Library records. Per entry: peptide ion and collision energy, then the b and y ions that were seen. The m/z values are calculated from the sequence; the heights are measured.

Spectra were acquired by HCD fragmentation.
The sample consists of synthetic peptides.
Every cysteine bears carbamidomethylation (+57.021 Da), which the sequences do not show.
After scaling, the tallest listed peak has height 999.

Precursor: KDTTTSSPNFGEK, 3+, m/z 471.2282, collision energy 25
147.113 , 50 "y1";
244.129 , 40 "b2";
333.177 , 90 "y3";
345.177 , 40 "b3";
346.174 , 999 "y6^2";
389.690 , 180 "y7^2";
433.206 , 10 "y8^2";
446.225 , 100 "b4";
480.245 , 150 "y4";
547.272 , 130 "b5";
594.288 , 170 "y5";
634.304 , 150 "b6";
691.341 , 949 "y6";
721.336 , 140 "b7";
778.373 , 170 "y7";
865.405 , 100 "y8";
932.432 , 10 "b9"

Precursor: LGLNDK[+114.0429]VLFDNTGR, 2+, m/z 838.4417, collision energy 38
171.113 , 90 "b2";
175.119 , 90 "y1";
232.140 , 60 "y2";
284.197 , 40 "b3";
333.188 , 70 "y3";
398.240 , 30 "b4";
447.231 , 509 "y4";
513.267 , 50 "b5";
562.258 , 240 "y5";
709.326 , 549 "y6";
751.386 , 30 "b13^2";
755.405 , 30 "b6";
822.410 , 999 "y7";
854.473 , 10 "b7";
921.479 , 669 "y8";
1163.617 , 210 "y9";
1278.644 , 160 "y10";
1392.687 , 80 "y11"

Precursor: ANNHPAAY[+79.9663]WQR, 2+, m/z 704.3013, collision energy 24
175.119 , 60 "y1";
186.087 , 10 "b2";
300.130 , 10 "b3";
303.178 , 10 "y2";
437.189 , 440 "b4";
486.210 , 30 "y7^2";
489.257 , 20 "y3";
554.740 , 190 "y8^2";
605.279 , 40 "b6";
611.761 , 160 "y9^2";
668.783 , 60 "y10^2";
676.316 , 40 "b7";
732.286 , 50 "y4";
803.324 , 70 "y5";
874.361 , 50 "y6";
919.346 , 10 "b8";
971.414 , 999 "y7";
1105.425 , 10 "b9";
1108.472 , 40 "y8";
1233.484 , 50 "b10"

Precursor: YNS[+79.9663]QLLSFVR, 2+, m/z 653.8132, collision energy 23
175.119 , 200 "y1";
274.187 , 150 "y2";
278.114 , 360 "b2";
421.256 , 320 "y3";
445.112 , 120 "b3";
508.288 , 999 "y4";
572.282 , 80 "y9^2";
573.170 , 70 "b4";
621.372 , 719 "y5";
686.255 , 170 "b5";
734.456 , 320 "y6";
799.339 , 60 "b6";
862.515 , 150 "y7";
1029.513 , 320 "y8"

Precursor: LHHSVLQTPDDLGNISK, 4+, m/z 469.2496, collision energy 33
147.113 , 120 "y1";
234.145 , 420 "y2";
251.150 , 180 "b2";
287.658 , 50 "b5^2";
316.192 , 10 "y6^2";
344.200 , 120 "b6^2";
347.229 , 150 "y3";
388.209 , 150 "b3";
408.230 , 240 "b7^2";
458.754 , 200 "b8^2";
461.272 , 100 "y4";
475.241 , 90 "b4";
479.746 , 60 "y9^2";
518.293 , 999 "y5";
574.310 , 270 "b5";
622.307 , 40 "b11^2";
631.377 , 170 "y6";
687.394 , 230 "b6";
746.404 , 160 "y7";
815.452 , 160 "b7";
861.431 , 80 "y8";
916.500 , 100 "b8";
958.484 , 30 "y9"

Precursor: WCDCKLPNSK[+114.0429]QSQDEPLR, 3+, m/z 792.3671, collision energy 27
175.119 , 130 "y1";
347.117 , 260 "b2";
385.256 , 390 "y3";
462.144 , 70 "b3";
486.741 , 20 "y8^2";
514.298 , 380 "y4";
607.810 , 100 "y9^2";
622.175 , 60 "b4";
629.325 , 310 "y5";
651.326 , 140 "y10^2";
702.313 , 170 "b10^2";
708.347 , 40 "y11^2";
750.270 , 110 "b5";
756.874 , 999 "y12^2";
757.384 , 839 "y6";
766.343 , 150 "b11^2";
809.859 , 60 "b12^2";
813.416 , 220 "y13^2";
844.416 , 989 "y7";
863.354 , 480 "b6";
877.463 , 100 "y14^2";
931.401 , 60 "b14^2";
957.479 , 260 "y15^2";
972.474 , 709 "y8";
995.923 , 40 "b15^2";
1014.992 , 889 "y16^2";
1074.450 , 90 "b8";
1095.007 , 589 "y17^2";
1100.991 , 50 "b17^2";
1161.482 , 90 "b9";
1214.612 , 70 "y9";
1301.644 , 70 "y10";
1415.687 , 40 "y11";
1512.740 , 300 "y12"

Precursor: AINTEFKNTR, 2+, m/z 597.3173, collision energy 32
175.119 , 130 "y1";
185.128 , 220 "b2";
276.167 , 70 "y2";
299.171 , 100 "b3";
333.190 , 50 "y5^2";
390.210 , 150 "y3";
400.219 , 30 "b4";
448.235 , 170 "y7^2";
505.257 , 390 "y8^2";
518.305 , 180 "y4";
561.799 , 110 "y9^2";
665.373 , 539 "y5";
794.416 , 460 "y6";
895.463 , 440 "y7";
1009.506 , 999 "y8"

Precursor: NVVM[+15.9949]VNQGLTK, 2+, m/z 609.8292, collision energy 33
147.113 , 110 "y1";
214.119 , 999 "b2";
248.160 , 200 "y2";
313.187 , 330 "b3";
361.245 , 50 "y3";
418.266 , 230 "y4";
453.739 , 110 "y8^2";
460.222 , 130 "b4";
503.273 , 200 "y9^2";
546.325 , 130 "y5";
559.291 , 20 "b5";
660.367 , 480 "y6";
759.436 , 669 "y7";
906.471 , 589 "y8";
1005.540 , 609 "y9"

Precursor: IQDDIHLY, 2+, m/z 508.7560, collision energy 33
182.081 , 999 "y1";
242.150 , 330 "b2";
295.165 , 370 "y2";
361.677 , 120 "b6^2";
418.219 , 30 "b7^2";
432.224 , 859 "y3";
452.214 , 60 "y7^2";
472.204 , 120 "b4";
545.308 , 330 "y4";
660.335 , 170 "y5";
722.347 , 300 "b6";
775.362 , 739 "y6";
903.421 , 470 "y7"